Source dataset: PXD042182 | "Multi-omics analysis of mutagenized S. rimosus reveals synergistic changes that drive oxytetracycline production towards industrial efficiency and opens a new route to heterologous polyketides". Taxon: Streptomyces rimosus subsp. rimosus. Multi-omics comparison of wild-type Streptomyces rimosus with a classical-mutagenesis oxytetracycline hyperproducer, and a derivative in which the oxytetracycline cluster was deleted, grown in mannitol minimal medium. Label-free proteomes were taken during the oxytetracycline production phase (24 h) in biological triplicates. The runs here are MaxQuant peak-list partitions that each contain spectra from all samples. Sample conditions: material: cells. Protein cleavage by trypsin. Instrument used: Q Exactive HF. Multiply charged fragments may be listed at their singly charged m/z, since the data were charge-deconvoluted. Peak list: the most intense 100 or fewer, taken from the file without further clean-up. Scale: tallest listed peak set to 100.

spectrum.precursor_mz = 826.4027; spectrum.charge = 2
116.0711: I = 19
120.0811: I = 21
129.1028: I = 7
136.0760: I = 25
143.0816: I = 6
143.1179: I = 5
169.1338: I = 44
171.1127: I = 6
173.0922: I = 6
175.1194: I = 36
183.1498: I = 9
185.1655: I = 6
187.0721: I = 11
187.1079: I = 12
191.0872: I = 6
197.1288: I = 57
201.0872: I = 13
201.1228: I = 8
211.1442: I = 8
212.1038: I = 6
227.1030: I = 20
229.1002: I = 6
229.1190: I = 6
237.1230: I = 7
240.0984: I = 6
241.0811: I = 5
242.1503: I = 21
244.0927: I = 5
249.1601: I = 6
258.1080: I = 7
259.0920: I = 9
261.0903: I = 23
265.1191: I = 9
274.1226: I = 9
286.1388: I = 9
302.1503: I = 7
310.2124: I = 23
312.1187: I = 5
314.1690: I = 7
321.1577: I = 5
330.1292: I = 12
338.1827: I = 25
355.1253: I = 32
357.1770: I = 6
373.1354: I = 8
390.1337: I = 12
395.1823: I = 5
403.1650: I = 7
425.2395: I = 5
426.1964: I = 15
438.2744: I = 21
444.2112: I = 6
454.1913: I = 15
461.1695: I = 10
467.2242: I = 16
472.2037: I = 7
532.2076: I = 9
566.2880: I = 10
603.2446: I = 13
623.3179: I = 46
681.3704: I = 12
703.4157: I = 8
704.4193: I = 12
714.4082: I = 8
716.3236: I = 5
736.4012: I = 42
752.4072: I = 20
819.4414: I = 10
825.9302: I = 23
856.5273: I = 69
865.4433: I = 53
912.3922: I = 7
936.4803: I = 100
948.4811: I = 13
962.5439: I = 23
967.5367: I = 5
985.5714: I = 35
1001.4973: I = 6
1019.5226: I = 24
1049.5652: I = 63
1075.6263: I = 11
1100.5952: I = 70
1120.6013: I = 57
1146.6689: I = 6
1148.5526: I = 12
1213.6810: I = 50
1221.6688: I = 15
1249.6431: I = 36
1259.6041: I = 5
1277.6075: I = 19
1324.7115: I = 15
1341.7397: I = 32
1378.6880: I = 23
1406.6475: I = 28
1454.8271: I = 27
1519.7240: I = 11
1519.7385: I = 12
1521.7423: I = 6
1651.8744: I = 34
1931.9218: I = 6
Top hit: AAMEEALAELGVEYR
Confidence in the match: 99%
Mods: none
Mass error: -0.9 ppm
Cleavages seen: 12 of 14
Protein's organism: Streptomyces rimosus
Precursor neutral mass: 1650.791 Da
Order not fixed by the main ion series: G11-V12
Peak annotations:
imm(Y): 136.0760
b2: 143.0816
y1: 175.1194
b3: 274.1226
GVE internal: 286.1388
EEA-H2O internal: 312.1187
EAL internal: 314.1690
y2-NH3: 321.1577
EEA internal: 330.1292
y2: 338.1827
MEE internal: 390.1337
b4: 403.1650
AMEE internal: 461.1695
y3: 467.2242
b5: 532.2076
b6: 603.2446
y5: 623.3179
b7: 716.3236
y6: 736.4012
y7: 865.4433
y8: 936.4803
y9: 1049.5652
y10: 1120.6013
y11: 1249.6431
y12: 1378.6880